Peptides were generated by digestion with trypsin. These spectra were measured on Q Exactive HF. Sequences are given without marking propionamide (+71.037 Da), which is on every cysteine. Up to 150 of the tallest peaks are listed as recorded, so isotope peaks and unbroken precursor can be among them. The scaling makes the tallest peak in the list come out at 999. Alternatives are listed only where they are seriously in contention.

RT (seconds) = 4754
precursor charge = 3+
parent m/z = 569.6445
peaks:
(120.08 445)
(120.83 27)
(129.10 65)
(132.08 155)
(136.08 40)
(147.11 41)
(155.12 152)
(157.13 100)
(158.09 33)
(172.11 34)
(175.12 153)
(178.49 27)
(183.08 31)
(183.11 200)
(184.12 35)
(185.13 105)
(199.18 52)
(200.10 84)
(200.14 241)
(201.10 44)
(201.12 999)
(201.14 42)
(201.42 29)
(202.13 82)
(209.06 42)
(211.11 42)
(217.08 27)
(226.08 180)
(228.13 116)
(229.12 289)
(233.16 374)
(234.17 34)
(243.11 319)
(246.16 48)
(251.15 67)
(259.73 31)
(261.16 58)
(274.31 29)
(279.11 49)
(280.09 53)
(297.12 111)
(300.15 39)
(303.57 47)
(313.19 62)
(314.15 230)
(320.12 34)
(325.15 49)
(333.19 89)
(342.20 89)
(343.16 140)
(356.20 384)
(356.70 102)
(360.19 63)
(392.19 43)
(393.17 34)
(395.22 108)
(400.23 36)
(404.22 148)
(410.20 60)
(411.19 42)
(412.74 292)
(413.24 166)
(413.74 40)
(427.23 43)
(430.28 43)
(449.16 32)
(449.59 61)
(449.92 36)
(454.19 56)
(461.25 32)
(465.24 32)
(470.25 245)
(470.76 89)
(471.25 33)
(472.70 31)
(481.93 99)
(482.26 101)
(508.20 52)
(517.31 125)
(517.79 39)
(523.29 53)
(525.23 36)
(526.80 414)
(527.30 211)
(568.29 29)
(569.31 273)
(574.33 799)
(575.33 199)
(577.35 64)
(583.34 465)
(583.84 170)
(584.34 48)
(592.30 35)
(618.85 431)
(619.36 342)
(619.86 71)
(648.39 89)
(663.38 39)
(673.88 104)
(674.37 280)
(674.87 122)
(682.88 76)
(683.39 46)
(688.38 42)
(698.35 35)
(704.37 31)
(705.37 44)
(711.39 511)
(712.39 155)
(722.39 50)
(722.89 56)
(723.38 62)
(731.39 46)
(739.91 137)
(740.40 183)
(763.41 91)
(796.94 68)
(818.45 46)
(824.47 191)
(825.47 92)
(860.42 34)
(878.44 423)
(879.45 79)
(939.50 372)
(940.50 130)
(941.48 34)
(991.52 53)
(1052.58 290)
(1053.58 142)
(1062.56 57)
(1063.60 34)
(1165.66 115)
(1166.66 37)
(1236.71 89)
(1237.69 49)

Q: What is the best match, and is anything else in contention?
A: NLN[+0.9840]QALLDLHGLASAR
Assignment confidence: 85%
Other contenders: N[+0.9840]LNQALLDLHGLASAR (prob. 10%)
The doubt is over which residue is modified.

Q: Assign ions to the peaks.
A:
157.13: internal AL-28
158.09: y1-17
172.11: internal QA-28
175.12: y1
185.13: internal AL
200.10: internal QA
200.14: a2
201.12: internal LN[+0.9840]-28
201.14: a2 M+1
202.13: internal LN[+0.9840]-28 M+1
211.11: b2-17
228.13: b2
229.12: internal LN[+0.9840]
246.16: y2
251.15: internal LH
313.19: internal QAL
325.15: b3-18
333.19: y3
342.20: internal LLD
343.16: b3
356.20: y7^2
356.70: y7^2 M+1
404.22: y4
412.74: y8^2
413.24: internal ALLD
454.19: b4-17
461.25: y9-18^2
470.25: y9^2
470.76: y9^2 M+1
517.31: y5
517.79: y10-18^2
525.23: b5-17
526.80: y10^2
527.30: y10^2 M+1
574.33: y6
575.33: y6 M+1
583.34: y11^2
583.84: y11^2 M+1
584.34: y11^2 M+2
618.85: y12^2
619.36: y12^2 M+1
619.86: y12^2 M+2
673.88: y13-18^2
674.37: y13-17^2
674.87: y13-17^2 M+1
682.88: y13^2
683.39: y13^2 M+1
711.39: y7
712.39: y7 M+1
722.39: b14-18^2
722.89: b14-18^2 M+1
723.38: b14-18^2 M+2
731.39: b14^2
740.40: y14^2
796.94: y15^2
824.47: y8
825.47: y8 M+1
939.50: y9
940.50: y9 M+1
1052.58: y10
1165.66: y11
1166.66: y11 M+1
1236.71: y12